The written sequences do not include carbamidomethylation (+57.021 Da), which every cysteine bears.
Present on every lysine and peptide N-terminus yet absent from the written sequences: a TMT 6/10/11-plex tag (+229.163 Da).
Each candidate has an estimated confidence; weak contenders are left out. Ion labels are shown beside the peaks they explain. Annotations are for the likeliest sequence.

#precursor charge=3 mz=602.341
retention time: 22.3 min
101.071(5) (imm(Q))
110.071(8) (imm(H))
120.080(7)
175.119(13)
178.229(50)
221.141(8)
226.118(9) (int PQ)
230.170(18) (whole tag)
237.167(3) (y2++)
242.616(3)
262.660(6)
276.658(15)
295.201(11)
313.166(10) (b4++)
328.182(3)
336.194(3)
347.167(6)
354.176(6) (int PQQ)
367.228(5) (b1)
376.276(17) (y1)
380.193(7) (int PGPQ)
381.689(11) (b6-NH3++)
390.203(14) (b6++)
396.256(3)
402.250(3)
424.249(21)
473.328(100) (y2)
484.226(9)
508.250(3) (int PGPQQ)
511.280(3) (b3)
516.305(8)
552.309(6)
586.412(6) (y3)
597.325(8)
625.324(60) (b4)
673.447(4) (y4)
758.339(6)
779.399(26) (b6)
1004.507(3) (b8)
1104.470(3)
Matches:
#1 HSGNPGPQQSIPK (confidence 99%)
Theoretical neutral mass: 1803.9997 Da
Backbone bonds with an ion: 9 of 12
Source protein: Vacuolar protein sorting 13 homolog B (Vps13b, A0A8I5Y7Q0)
Protein positions: 2204-2216
Taxon: Rattus norvegicus
Residues whose order the peaks leave open: S2-G3, P5-G6, P7-Q8

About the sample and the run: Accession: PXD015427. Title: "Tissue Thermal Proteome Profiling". In terms of species, the sample is from Rattus norvegicus. Proteins were subjected to digestion with trypsin. How were the spectra acquired? On Q Exactive, using HCD.